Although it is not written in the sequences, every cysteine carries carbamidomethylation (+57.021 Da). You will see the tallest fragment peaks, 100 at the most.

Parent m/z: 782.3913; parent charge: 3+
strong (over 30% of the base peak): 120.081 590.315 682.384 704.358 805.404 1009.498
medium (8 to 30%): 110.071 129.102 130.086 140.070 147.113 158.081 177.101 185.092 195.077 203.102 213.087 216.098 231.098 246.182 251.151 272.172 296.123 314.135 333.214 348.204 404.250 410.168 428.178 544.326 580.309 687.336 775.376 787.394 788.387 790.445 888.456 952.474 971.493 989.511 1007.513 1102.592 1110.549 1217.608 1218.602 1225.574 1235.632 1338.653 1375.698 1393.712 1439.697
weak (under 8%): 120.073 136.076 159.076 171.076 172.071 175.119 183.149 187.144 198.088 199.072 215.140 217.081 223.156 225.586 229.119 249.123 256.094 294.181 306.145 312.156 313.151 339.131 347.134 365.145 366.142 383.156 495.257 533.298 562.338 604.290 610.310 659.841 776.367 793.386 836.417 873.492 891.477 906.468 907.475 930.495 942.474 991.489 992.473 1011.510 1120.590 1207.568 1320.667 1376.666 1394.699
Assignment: ETTNPIHLTIDTGFTNGEASVK, near certain, 99%
Modifications: none | Formula: C101H161N27O37 | Calculated mass: 2344.1547 Da | Error: -1.1 ppm | Share of listed intensity explained: 75% | Bond coverage: 16 of 21 | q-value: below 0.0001 | Source protein: Eukaryotic translation initiation factor 3 subunit F (LOC101255947, A0A3Q7ISL4) | Protein positions: 122-143 | Organism: Solanum lycopersicum | Measured neutral mass: 2344.152 Da
Marked peaks:
immonium F: 120.081
y(8): 805.404
y(7): 704.358
y(10): 1009.498
y(6): 590.315
y(9): 952.474
internal-TN: 216.098
y(1): 147.113
y(4): 404.250
y(3): 333.214
a(2): 203.102
y(12): 1225.574
b(2)-H2O: 213.087
b(9): 1007.513
b(9)-H2O: 989.511
y(8)-H2O: 787.394
y(11): 1110.549
immonium H: 110.071
internal-PIH: 348.204
b(4)-H2O: 428.178
b(2): 231.098
b(8)-H2O: 888.456
y(14): 1439.697
b(10)-H2O: 1102.592
y(1)-H2O: 129.102
b(7)-H2O: 775.376
internal-IH: 251.151
b(11)-NH3: 1218.602
y(13): 1338.653
b(11): 1235.632
y(1)-NH3: 130.086
b(3)-H2O: 314.135
b(13)-H2O: 1375.698
y(8)-NH3: 788.387
b(11)-H2O: 1217.608
y(7)-NH3: 687.336
b(13): 1393.712
y(2): 246.182
b(7): 793.386
internal-TN-H2O: 198.088
internal-ID: 229.119
y(10)-H2O: 991.489
b(7)-NH3: 776.367
y(10)-NH3: 992.473
internal-PIHLT: 562.338
y(5): 533.298
b(12)-H2O^2+: 659.841
b(13)-NH3: 1376.666
internal-TG: 159.076
internal-DT-H2O: 199.072
y(12)-H2O: 1207.568
b(8) 13C: 907.475
b(9)-H2O^2+: 495.257
b(8): 906.468
y(16)-H2O^2+: 836.417
internal-IH-CO: 223.156
internal-DT: 217.081
b(10): 1120.590
internal-NG: 172.071
y(12)-H2O^2+: 604.290
internal-TGF: 306.145
internal-LT: 215.140
internal-LT-CO: 187.144
internal-TNP: 313.151
internal-FT: 249.123

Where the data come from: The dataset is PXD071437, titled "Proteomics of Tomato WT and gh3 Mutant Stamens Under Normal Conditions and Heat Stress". Derived from Solanum lycopersicum. The sample: strain: Micro-Tom; material: stamens from 10 mm floral buds. enzyme=trypsin. Acquired on Q Exactive.